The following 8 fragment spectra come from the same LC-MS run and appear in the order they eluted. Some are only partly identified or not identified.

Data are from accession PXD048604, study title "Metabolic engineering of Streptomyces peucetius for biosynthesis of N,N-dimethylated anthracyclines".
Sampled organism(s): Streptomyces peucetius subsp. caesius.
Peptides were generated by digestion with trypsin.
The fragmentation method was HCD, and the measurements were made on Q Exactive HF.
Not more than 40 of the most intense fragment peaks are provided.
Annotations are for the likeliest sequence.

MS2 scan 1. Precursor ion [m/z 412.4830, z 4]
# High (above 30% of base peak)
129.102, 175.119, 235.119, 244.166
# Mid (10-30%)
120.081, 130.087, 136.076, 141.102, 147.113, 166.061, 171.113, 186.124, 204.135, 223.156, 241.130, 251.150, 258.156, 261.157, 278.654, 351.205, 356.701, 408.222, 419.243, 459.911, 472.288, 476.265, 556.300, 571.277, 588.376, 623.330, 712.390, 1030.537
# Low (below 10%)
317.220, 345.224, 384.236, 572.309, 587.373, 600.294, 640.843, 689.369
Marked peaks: 129.102 y1-H2O; 120.081 imm. F; 204.135 y2; 147.113 y1; 351.205 y3; 130.087 y1-NH3; 171.113 b2; 459.911 y11+++; 408.222 precursor-NH3++++; 186.124 y2-H2O; 1030.537 y8; 600.294 int PHLHD; 689.369 y11++; 640.843 y10++; 572.309 y9++
Rank 1: IGVPHLHDEK(cam)IFGK
Assignment confidence: 0.40
Other possibilities: IGVPHLH(cam)DEKIFGK (confidence 0.20); IGVPHLHDE(cam)KIFGK (confidence 0.05); IGVPHLHD(cam)EKIFGK (confidence 0.05); something unlisted (confidence 0.30)
Too few site-determining ions to place the modification firmly.
Observed mass: 1645.903 Da

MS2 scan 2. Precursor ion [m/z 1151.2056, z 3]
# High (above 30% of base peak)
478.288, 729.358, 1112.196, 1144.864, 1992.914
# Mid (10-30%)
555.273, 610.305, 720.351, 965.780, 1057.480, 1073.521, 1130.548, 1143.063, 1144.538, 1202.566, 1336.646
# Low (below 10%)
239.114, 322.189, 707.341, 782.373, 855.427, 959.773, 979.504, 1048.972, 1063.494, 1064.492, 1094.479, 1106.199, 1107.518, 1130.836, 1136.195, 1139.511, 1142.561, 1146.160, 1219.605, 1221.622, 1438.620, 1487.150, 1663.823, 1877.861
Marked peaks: 729.358 y12++; 1144.864 precursor-NH3+++; 1992.914 b19; 478.288 y3; 1112.196 y30+++; 1336.646 b13; 1057.480 y18++; 1144.538 precursor-H2O+++; 720.351 y12-H2O++; 610.305 y10++; 1202.566 y10-NH3; 555.273 b5; 1877.861 b18; 1221.622 b12; 1219.605 y10; 1048.972 y18-NH3++; 239.114 int HT; 855.427 b8
Rank 1: DKPVDGSRPTPADSSGYFDHTPQNVGMDFRR picked at isotope +2
Assignment confidence: 0.90
Other possibilities: -
Bond coverage: 9 of 30
Observed mass: 3450.595 Da (M+2 peak)

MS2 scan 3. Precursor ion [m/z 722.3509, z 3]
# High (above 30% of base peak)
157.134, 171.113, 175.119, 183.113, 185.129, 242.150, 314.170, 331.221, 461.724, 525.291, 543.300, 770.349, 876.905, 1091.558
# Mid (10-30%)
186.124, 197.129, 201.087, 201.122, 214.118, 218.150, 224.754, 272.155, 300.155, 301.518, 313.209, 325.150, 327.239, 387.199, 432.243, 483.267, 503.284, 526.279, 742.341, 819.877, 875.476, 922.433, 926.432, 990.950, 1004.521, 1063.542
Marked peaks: no ion series assigned
Rank 1: no peptide assigned
Observed mass: 2164.031 Da

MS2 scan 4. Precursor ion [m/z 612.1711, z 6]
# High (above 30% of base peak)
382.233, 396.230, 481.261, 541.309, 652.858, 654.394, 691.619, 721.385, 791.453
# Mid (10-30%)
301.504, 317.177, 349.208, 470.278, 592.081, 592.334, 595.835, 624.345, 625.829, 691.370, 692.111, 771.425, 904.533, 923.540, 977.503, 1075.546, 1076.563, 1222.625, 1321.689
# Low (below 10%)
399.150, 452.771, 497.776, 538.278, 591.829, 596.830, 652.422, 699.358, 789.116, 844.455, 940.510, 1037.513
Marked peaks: 652.858 y13++; 541.309 b5; 396.230 b7++; 654.394 b6; 481.261 y14+++; 791.453 b7; 721.385 y14++; 595.835 y11++; 349.208 y6++; 624.345 y12++; 904.533 b8; 940.510 b18++; 497.776 y9++; 844.455 y16++; 452.771 b8++; 399.150 int PDAD
Rank 1: VGRIDLHLPDADGPRPAVVFVHGGPVPAEARPTPR picked at isotope +2
Assignment confidence: 0.90
Other possibilities: -
Bond coverage: 12 of 34
Observed mass: 3666.983 Da (M+2 peak)

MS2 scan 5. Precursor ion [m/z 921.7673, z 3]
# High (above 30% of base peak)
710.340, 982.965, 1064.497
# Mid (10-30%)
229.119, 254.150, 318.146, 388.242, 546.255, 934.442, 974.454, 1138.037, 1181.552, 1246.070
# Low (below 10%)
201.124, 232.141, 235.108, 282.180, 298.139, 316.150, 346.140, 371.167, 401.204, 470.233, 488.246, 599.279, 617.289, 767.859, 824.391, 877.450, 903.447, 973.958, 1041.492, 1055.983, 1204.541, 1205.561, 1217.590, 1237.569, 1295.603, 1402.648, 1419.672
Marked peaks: 982.965 y19++; 710.340 y14++; 1064.497 y20++; 254.150 b3-H2O; 388.242 y3; 1181.552 y22++; 1246.070 y23++; 546.255 int PGYLD; 1138.037 y21++; 229.119 int VE; 934.442 y18++; 974.454 y19-NH3++; 318.146 int YPG; 201.124 int TV; 617.289 b6-H2O; 973.958 y19-H2O++; 824.391 y16++; 232.141 y2; 1419.672 y14; 298.139 int VES-H2O; 1055.983 y20-NH3++; 401.204 b4; 767.859 y15++; 316.150 int VES; 235.108 int SF; 1402.648 y14-NH3; 903.447 y9-NH3; 1295.603 y24++
Rank 1: ATVESFYPGYLDGQGEQAGAFADRGR picked at isotope +1
Assignment confidence: 0.90
Other possibilities: -
Bond coverage: 12 of 25
Observed mass: 2762.280 Da (M+1 peak)

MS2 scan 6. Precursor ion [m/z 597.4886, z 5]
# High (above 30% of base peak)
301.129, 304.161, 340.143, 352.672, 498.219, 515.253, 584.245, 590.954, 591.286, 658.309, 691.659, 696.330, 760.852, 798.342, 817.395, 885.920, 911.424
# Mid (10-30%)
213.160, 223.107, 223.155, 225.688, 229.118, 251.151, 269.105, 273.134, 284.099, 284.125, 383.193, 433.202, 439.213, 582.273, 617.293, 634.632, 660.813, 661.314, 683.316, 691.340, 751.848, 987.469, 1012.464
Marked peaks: 817.395 y14++; 301.129 b2; 760.852 y13++; 498.219 int PGEVD; 591.286 y15+++ isotope; 798.342 b7; 304.161 y2; 590.954 y15+++; 584.245 b5; 885.920 y15++; 340.143 int AMH; 696.330 y12++; 515.253 y8++; 658.309 y17+++; 911.424 b8; 352.672 y5++; 433.202 y3; 269.105 int MH; 691.340 y18+++; 251.151 int HL; 383.193 int PGEV; 284.125 int PGE; 683.316 b6; 229.118 int EV; 634.632 y16+++; 661.314 y11++ isotope; 273.134 a2; 1012.464 y8-NH3; 213.160 int LV; 751.848 y13-H2O++; 617.293 y10++; 223.155 int HL-CO; 660.813 y11++; 439.213 int VAMH
Rank 1: YHPGEVDLVAMHLEASGFPIDRDEER picked at isotope +1
Assignment confidence: 0.99
Other possibilities: -
Bond coverage: 17 of 25
Observed mass: 2982.407 Da (M+1 peak)

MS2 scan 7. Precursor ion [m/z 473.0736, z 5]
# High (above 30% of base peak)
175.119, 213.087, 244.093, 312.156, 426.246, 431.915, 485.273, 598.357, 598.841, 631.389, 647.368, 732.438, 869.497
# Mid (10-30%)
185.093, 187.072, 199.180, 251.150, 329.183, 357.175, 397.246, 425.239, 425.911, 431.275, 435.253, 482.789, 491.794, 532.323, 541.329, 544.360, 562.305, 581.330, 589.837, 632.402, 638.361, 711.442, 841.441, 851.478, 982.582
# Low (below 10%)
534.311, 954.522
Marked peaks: 647.368 y11++; 732.438 y6; 312.156 int PDV; 213.087 int PD; 431.915 y11+++; 869.497 y7; 426.246 y7-H2O++; 244.093 b3; 631.389 y5; 175.119 y1; 598.841 y10++; 598.357 b6; 435.253 y7++; 541.329 y9++; 357.175 b4; 841.441 b9; 425.239 int LPDV; 638.361 y11-H2O++; 251.150 int LH; 544.360 y4; 187.072 int GE; 491.794 y8++; 532.323 y9-H2O++; 185.093 int PD-CO; 982.582 y8; 482.789 y8-H2O++; 589.837 y10-H2O++; 431.275 y3; 851.478 y7-H2O; 329.183 a4; 581.330 b6-NH3; 534.311 b11++; 954.522 b10
Rank 1: GGELLKDAGLLPDVLHTSLQKR picked at isotope +1
Assignment confidence: 0.99
Other possibilities: -
Bond coverage: 15 of 21
Observed mass: 2360.332 Da (M+1 peak)

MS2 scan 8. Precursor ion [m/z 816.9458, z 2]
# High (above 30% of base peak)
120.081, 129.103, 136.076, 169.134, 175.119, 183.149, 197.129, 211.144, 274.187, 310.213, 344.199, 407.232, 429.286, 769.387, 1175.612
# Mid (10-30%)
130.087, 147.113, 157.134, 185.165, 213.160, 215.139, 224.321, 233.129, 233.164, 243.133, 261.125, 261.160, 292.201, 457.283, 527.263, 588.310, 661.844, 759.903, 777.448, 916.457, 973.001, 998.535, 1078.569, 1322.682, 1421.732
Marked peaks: 197.129 int PV; 1175.612 y9; 120.081 imm. F; 211.144 b2; 169.134 int PV-CO; 344.199 int PVF; 769.387 int PWDKLE; 407.232 y3; 183.149 a2; 310.213 b3; 129.103 y1-H2O; 136.076 imm. Y; 429.286 a4; 457.283 b4; 588.310 y9++; 1322.682 y10; 147.113 y1; 215.139 int LE-CO; 759.903 y12++; 292.201 b3-H2O; 777.448 y6; 527.263 int PWDK; 243.133 int LE; 261.125 int PY; 1078.569 y8; 233.129 int PY-CO; 661.844 y10++; 130.087 y1-NH3
Rank 1: LPVFPWDKLEPYK picked at isotope +1
Assignment confidence: 0.99
Other possibilities: -
Bond coverage: 8 of 12
Observed mass: 1631.877 Da (M+1 peak)